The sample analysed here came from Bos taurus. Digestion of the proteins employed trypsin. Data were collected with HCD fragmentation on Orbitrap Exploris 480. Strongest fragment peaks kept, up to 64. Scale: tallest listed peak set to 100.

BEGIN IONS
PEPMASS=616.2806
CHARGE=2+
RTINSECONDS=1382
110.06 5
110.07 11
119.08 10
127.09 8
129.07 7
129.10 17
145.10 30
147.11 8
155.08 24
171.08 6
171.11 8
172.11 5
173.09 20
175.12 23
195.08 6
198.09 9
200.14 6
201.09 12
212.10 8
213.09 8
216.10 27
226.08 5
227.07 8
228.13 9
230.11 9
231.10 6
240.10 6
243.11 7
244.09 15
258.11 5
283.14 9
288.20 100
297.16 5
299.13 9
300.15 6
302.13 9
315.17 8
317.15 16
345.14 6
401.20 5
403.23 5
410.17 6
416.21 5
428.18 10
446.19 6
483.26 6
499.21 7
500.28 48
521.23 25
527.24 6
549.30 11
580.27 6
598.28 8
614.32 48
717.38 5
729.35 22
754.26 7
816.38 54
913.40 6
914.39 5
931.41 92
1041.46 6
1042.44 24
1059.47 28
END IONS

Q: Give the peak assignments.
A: y1 +R at 175.12 | y2 +L at 288.20 | y3 +D at 403.23 | y4 +P at 500.28 | y5 +N at 614.32 | y6 +D at 729.35 | y7 +S at 816.38 | y8 +D at 931.41 | y9 +Q at 1059.47 | b2 +AT at 173.09 | y4-17 at 483.26 | y8-18 at 913.40 | y8-17 at 914.39 | y9-18 at 1041.46 | y9-17 at 1042.44 | y9-18^2 at 521.23 | b2-18 at 155.08 | b3-18 at 283.14 | a2 at 145.10 | int(NP) at 212.10 | int(PD) at 213.09 | int(QD-28) at 216.10 | int(TQ) at 230.11 | int(QD) at 244.09 | int(TQD) at 345.14

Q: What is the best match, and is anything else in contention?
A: ATQDSDNPDLR
Estimated probability: 0.99

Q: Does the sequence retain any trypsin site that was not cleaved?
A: There are none.

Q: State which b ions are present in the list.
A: b2.